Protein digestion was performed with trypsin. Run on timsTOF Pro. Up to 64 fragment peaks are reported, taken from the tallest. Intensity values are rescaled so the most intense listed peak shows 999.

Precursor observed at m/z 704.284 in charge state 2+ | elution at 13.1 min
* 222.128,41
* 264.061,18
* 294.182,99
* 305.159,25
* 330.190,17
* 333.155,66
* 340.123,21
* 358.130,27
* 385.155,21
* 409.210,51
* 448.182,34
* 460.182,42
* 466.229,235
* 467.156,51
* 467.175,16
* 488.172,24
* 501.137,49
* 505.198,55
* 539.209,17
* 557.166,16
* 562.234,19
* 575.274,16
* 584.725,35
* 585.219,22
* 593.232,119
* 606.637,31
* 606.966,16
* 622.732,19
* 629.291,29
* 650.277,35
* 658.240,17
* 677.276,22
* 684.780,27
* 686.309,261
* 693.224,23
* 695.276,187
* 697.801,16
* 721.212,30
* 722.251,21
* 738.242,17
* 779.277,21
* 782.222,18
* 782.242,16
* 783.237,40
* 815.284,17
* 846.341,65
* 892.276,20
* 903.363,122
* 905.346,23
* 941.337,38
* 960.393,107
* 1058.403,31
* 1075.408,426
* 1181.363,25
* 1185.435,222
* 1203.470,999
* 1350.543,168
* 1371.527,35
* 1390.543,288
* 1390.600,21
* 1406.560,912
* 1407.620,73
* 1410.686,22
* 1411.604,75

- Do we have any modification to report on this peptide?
  Yes. The peptide carries the following: deamidation on N4 and carbamidomethylation on C7.

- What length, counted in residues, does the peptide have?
  The peptide has 13 residues.

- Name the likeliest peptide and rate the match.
  1. GFQN[+0.9840]GGC[+57.0215]GYGDFK (prob. 99%)

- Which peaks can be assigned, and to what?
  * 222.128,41 [n/a]
* 264.061,18 [n/a]
* 294.182,99 [y2]
* 305.159,25 [a3]
* 330.190,17 [n/a]
* 333.155,66 [b3]
* 340.123,21 [n/a]
* 358.130,27 [n/a]
* 385.155,21 [n/a]
* 409.210,51 [y3]
* 448.182,34 [b4]
* 460.182,42 [n/a]
* 466.229,235 [y4]
* 467.156,51 [n/a]
* 467.175,16 [n/a]
* 488.172,24 [b5-17]
* 501.137,49 [n/a]
* 505.198,55 [b5]
* 539.209,17 [n/a]
* 557.166,16 [n/a]
* 562.234,19 [b6]
* 575.274,16 [n/a]
* 584.725,35 [n/a]
* 585.219,22 [n/a]
* 593.232,119 [y11-18^2]
* 606.637,31 [n/a]
* 606.966,16 [n/a]
* 622.732,19 [n/a]
* 629.291,29 [y5]
* 650.277,35 [n/a]
* 658.240,17 [n/a]
* 677.276,22 [n/a]
* 684.780,27 [n/a]
* 686.309,261 [y6]
* 693.224,23 [n/a]
* 695.276,187 [precursor-18^2]
* 697.801,16 [n/a]
* 721.212,30 [n/a]
* 722.251,21 [b7]
* 738.242,17 [n/a]
* 779.277,21 [b8]
* 782.222,18 [n/a]
* 782.242,16 [n/a]
* 783.237,40 [n/a]
* 815.284,17 [n/a]
* 846.341,65 [y7]
* 892.276,20 [n/a]
* 903.363,122 [y8]
* 905.346,23 [n/a]
* 941.337,38 [n/a]
* 960.393,107 [y9]
* 1058.403,31 [y10-17]
* 1075.408,426 [y10]
* 1181.363,25 [n/a]
* 1185.435,222 [n/a]
* 1203.470,999 [y11]
* 1350.543,168 [y12]
* 1371.527,35 [n/a]
* 1390.543,288 [n/a]
* 1390.600,21 [n/a]
* 1406.560,912 [n/a]
* 1407.620,73 [n/a]
* 1410.686,22 [n/a]
* 1411.604,75 [n/a]

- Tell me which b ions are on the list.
  b3, b4, b5, b6, b7 and b8.

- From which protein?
  Tryptophan--tRNA ligase (trpS, B2ULC6), residues 252 to 264.

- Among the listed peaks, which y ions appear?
  y2, y3, y4, y5, y6, y7, y8, y9, y10, y11 and y12.

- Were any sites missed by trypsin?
  None were missed.